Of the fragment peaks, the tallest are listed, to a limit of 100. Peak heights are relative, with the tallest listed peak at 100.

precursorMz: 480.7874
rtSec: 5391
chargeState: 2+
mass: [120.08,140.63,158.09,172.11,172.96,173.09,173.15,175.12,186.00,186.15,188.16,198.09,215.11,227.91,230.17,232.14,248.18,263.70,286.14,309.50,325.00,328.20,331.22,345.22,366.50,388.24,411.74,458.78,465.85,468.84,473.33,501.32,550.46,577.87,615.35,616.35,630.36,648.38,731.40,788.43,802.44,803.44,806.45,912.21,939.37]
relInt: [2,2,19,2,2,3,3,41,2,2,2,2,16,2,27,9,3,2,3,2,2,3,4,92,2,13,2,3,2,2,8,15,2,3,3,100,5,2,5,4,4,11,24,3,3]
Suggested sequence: [TMT6plex]-TGLDIGR [almost certain]
Precursor mass error: -0.0 ppm | Intensity explained: 77% | Protein's organism: Homo sapiens | Order not fixed by the main ion series: none
Fragment assignments:
y1-NH3: 158.09
y1: 175.12
y2-NH3: 215.11
intact tag: 230.17
y2: 232.14
int GLD: 286.14
y3-NH3: 328.20
b1: 331.22
y3: 345.22
b2: 388.24
a3: 473.33
b3: 501.32
b4: 616.35
y6: 630.36

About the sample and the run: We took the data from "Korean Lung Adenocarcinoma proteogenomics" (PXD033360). Derived from Homo sapiens. Sample conditions: material: lung tissue; clinical group: never-smoker lung adenocarcinoma without EGFR or ALK alteration; extract: tryptic peptides, high-pH reversed-phase fraction, global proteome; fraction: 12. Digested with trypsin. Instrument: Q Exactive, HCD.